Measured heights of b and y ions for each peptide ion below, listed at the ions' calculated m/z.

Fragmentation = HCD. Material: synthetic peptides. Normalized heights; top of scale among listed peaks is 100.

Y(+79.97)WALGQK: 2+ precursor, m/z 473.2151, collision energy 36
147.113 34 y1
275.171 9 y2
332.193 72 y3
430.116 58 b2
445.277 44 y4
501.153 11 b3
516.314 100 y5
702.393 14 y6

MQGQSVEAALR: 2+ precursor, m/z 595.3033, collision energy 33
175.119 10 y1
260.106 39 b2
288.203 4 y2
317.128 11 b3
359.240 6 y3
430.277 17 y4
445.186 3 b4
529.783 1 y10^2+
559.320 30 y5
658.388 17 y6
745.420 43 y7
873.479 11 y8
930.500 100 y9
1058.559 5 y10

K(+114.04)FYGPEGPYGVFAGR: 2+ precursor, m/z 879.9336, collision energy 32
175.119 4 y1
232.140 7 y2
303.178 9 y3
390.214 15 b2
450.246 18 y4
549.314 4 y5
553.277 36 b3
575.288 8 y11^2+
603.799 6 y12^2+
606.336 11 y6
610.298 10 b4
685.330 3 y13^2+
769.399 4 y7
836.394 4 b6
866.452 26 y8
893.415 3 b7
923.473 53 y9
1052.516 8 y10
1149.569 59 y11
1206.590 100 y12
1210.553 1 b10
1309.621 3 b11
1369.654 91 y13
1516.722 18 y14

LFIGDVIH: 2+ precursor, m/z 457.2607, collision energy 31
156.077 100 y1
261.160 52 b2
269.161 33 y2
368.229 6 y3
483.256 7 y4
540.278 55 y5
653.362 73 y6
800.430 20 y7

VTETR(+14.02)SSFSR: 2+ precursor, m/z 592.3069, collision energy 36
175.119 37 y1
201.123 18 b2
262.151 5 y2
330.166 1 b3
377.204 2 y6^2+
409.219 2 y3
427.728 100 y7^2+
431.214 2 b4
492.249 2 y8^2+
496.251 10 y4
542.773 4 y9^2+
583.283 90 y5
601.330 3 b5
775.394 8 b7
922.463 10 b8
1009.495 17 b9

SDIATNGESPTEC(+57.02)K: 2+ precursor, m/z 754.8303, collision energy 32
147.113 14 y1
203.066 22 b2
307.143 58 y2
316.150 64 b3
387.187 15 b4
436.186 9 y3
537.234 14 y4
634.286 100 y5
721.319 76 y6
850.361 14 y7
907.383 58 y8
1021.425 55 y9
1122.473 70 y10
1193.510 49 y11

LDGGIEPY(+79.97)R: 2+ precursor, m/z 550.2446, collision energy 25
175.119 13 y1
229.118 41 b2
286.140 6 b3
343.161 39 b4
436.189 11 y7^2+
456.245 15 b5
515.201 100 y3
585.288 11 b6
644.244 55 y4
757.328 27 y5
814.349 18 y6
871.371 77 y7
986.398 40 y8

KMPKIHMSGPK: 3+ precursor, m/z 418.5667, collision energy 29
147.113 7 y1
244.166 6 y2
260.143 4 b2
301.187 4 y3
328.663 8 y6^2+
357.195 2 b3
385.205 4 y7^2+
388.219 9 y4
433.741 2 b7^2+
449.252 16 y8^2+
485.290 1 b4
497.779 100 y9^2+
505.767 7 b9^2+
519.260 17 y5
554.294 4 b10^2+
563.299 30 y10^2+
656.318 24 y6
769.403 27 y7
866.474 3 b7
897.497 8 y8
994.550 4 y9

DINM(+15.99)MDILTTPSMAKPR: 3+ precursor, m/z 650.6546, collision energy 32
175.119 8 y1
229.118 24 b2
272.172 15 y2
301.676 3 y5^2+
343.161 18 b3
345.192 5 y6^2+
393.718 56 y7^2+
444.242 13 y8^2+
471.304 12 y4
490.197 10 b4
494.766 8 y9^2+
551.308 15 y10^2+
602.344 11 y5
607.850 7 y11^2+
621.237 10 b5
665.363 15 y12^2+
689.376 18 y6
730.884 11 y13^2+
736.264 4 b6
786.429 100 y7
804.401 5 y14^2+
849.348 6 b7
861.423 8 y15^2+
887.477 26 y8
988.524 37 y9
1101.609 21 y10
1214.693 4 y11
1329.719 3 y12
1460.760 2 y13

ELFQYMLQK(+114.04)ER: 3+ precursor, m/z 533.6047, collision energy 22
175.119 5 y1
243.134 13 b2
273.653 9 y3^2+
304.162 10 y2
337.683 16 y4^2+
390.202 3 b3
394.225 41 y5^2+
459.745 33 y6^2+
518.261 5 b4
541.277 100 y7^2+
546.299 23 y3
605.306 55 y8^2+
674.358 32 y4
678.840 88 y9^2+
681.324 10 b5
735.382 4 y10^2+
787.442 22 y5
812.365 7 b6
918.483 9 y6
1081.546 9 y7

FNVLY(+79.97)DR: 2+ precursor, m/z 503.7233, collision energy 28
175.119 9 y1
262.119 78 b2
290.146 5 y2
323.633 3 y4^2+
361.187 13 b3
373.168 3 y5^2+
533.176 65 y3
646.260 100 y4
745.328 82 y5
859.371 24 y6

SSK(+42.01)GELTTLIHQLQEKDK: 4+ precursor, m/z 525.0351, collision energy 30
147.113 16 y1
175.071 15 b2
262.140 8 y2
266.124 4 b5^2+
342.517 4 y8^3+
345.177 10 b3
373.190 4 b7^2+
380.212 2 y9^3+
390.235 7 y3
402.198 4 b4
417.907 3 y10^3+
451.589 12 y11^3+
485.272 3 y12^3+
513.272 48 y8^2+
519.277 10 y4
531.241 26 b5
569.814 52 y9^2+
626.356 50 y10^2+
641.690 17 y16^3+
644.325 15 b6
647.336 10 y5
676.880 100 y11^2+
727.404 61 y12^2+
760.420 11 y6
783.946 18 y13^2+
876.978 9 y15^2+
888.479 20 y7
1025.537 16 y8